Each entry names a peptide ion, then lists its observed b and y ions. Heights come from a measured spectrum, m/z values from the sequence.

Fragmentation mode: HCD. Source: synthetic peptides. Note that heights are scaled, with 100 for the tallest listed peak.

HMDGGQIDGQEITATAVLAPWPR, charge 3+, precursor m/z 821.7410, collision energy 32
175.119; 24 "y1" / 269.107; 12 "b2" / 272.172; 48 "y2" / 278.156; 7 "y4++" / 555.304; 91 "y4" / 584.738; 58 "b11++" / 626.235; 33 "b6" / 626.341; 100 "y5" / 641.280; 16 "b12++" / 691.804; 33 "b13++"
739.319; 38 "b7" / 777.846; 9 "b15++" / 838.493; 79 "y7" / 854.346; 40 "b8" / 909.531; 42 "y8" / 911.368; 9 "b9" / 1010.578; 55 "y9" / 1039.426; 33 "b10" / 1081.615; 33 "y10" / 1168.469; 64 "b11"
1182.663; 42 "y11" / 1281.553; 37 "b12" / 1295.747; 9 "y12" / 1382.600; 11 "b13" / 1453.638; 15 "b14"

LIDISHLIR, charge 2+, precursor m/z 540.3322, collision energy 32
175.119; 7 "y1" / 227.175; 17 "b2" / 269.677; 2 "y4++" / 288.203; 5 "y2" / 313.193; 5 "y5++" / 342.202; 28 "b3" / 369.735; 8 "y6++" / 401.287; 6 "y3" / 427.248; 25 "y7++" / 455.286; 1 "b4"
483.790; 22 "y8++" / 538.346; 14 "y4" / 542.318; 1 "b5" / 625.378; 41 "y5" / 679.377; 3 "b6" / 738.462; 20 "y6" / 792.461; 2 "b7" / 853.489; 100 "y7" / 905.545; 1 "b8" / 966.573; 7 "y8"

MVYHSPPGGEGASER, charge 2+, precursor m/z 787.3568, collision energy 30
175.119; 6 "y1" / 231.116; 3 "b2" / 391.194; 2 "y3" / 478.725; 15 "y10++" / 531.238; 16 "b4" / 590.771; 15 "y12++" / 618.270; 41 "b5" / 672.302; 10 "y13++" / 762.338; 3 "y8" / 859.390; 12 "y9"
956.443; 100 "y10" / 1043.475; 45 "y11" / 1180.534; 6 "y12"

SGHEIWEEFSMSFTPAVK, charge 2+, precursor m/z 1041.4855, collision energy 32
147.113; 8 "y1" / 246.181; 13 "y2" / 282.120; 43 "b3" / 317.218; 4 "y3" / 411.162; 100 "b4" / 414.271; 70 "y4" / 515.319; 13 "y5" / 524.246; 49 "b5" / 558.243; 2 "b9++" / 662.387; 4 "y6"
710.326; 15 "b6" / 749.419; 11 "y7" / 839.368; 15 "b7" / 880.460; 9 "y8" / 967.492; 10 "y9" / 968.411; 11 "b8" / 969.459; 7 "y16++" / 1114.560; 10 "y10" / 1115.479; 9 "b9" / 1202.511; 6 "b10"
1243.603; 13 "y11" / 1372.645; 16 "y12" / 1420.584; 3 "b12" / 1558.725; 24 "y13" / 1671.809; 8 "y14" / 1800.851; 3 "y15"

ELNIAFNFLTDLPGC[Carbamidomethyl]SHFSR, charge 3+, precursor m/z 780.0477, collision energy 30
175.119; 10 "y1" / 243.134; 13 "b2" / 262.151; 7 "y2" / 357.177; 25 "b3" / 470.261; 3 "b4" / 474.211; 23 "y8++" / 530.753; 8 "y9++" / 541.298; 2 "b5" / 633.310; 3 "y5" / 638.791; 3 "y11++"
695.333; 4 "y12++" / 825.888; 2 "y14++" / 850.362; 9 "y7" / 899.422; 11 "y15++" / 934.941; 12 "y16++" / 947.415; 100 "y8" / 949.478; 2 "b8" / 1060.499; 18 "y9" / 1175.526; 16 "y10" / 1276.574; 26 "y11"
1389.658; 7 "y12"

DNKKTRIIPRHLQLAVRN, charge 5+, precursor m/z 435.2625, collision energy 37
133.061; 41 "y1" / 230.077; 5 "b2" / 289.162; 22 "y2" / 388.230; 83 "y3" / 408.251; 3 "b10+++" / 428.754; 5 "b7++" / 453.937; 23 "b11+++" / 459.267; 100 "y4" / 485.296; 11 "b8++" / 491.632; 13 "b12+++"
534.318; 14 "b13+++" / 563.013; 4 "y14+++" / 572.352; 36 "y5" / 605.711; 5 "y15+++" / 611.873; 21 "b10++" / 680.402; 13 "b11++" / 736.944; 6 "b12++" / 800.973; 8 "b13++" / 856.500; 4 "b7" / 969.584; 4 "b8"